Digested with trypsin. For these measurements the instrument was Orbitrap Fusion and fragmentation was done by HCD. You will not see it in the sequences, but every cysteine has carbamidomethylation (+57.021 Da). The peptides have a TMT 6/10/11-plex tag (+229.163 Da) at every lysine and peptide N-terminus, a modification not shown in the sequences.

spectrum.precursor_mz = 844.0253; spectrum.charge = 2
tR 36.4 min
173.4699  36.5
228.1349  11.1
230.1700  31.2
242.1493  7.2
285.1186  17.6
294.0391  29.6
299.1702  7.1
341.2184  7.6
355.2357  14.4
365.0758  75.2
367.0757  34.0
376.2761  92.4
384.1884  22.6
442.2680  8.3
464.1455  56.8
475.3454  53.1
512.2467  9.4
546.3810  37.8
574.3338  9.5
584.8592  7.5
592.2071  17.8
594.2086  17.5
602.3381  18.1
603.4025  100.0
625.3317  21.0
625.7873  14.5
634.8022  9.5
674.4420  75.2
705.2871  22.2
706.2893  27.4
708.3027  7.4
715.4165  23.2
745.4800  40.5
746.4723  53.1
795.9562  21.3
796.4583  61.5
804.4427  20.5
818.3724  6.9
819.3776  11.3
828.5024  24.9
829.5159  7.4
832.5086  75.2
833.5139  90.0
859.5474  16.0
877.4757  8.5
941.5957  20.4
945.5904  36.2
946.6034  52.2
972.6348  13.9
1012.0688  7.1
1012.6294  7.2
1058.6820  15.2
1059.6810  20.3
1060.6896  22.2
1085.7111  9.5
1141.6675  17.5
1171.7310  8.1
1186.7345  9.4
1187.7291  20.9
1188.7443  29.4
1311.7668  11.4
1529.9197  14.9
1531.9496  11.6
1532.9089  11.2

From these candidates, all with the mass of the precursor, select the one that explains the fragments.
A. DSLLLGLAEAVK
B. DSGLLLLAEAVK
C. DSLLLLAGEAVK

The answer is B.

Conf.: 99%
Peak identities: {"376.2761": "y_1 +K", "475.3454": "y_2 +V", "546.3810": "y_3 +A", "746.4723": "y_5 +AE", "859.5474": "y_6 +L", "972.6348": "y_7 +L", "1085.7111": "y_8 +L", "602.3381": "b_4", "715.4165": "b_5 +L", "828.5024": "b_6 +L", "941.5957": "b_7 +L", "1012.6294": "b_8 +A", "1141.6675": "b_9 +E", "1311.7668": "b_11 +AV", "230.1700": "tag ion"}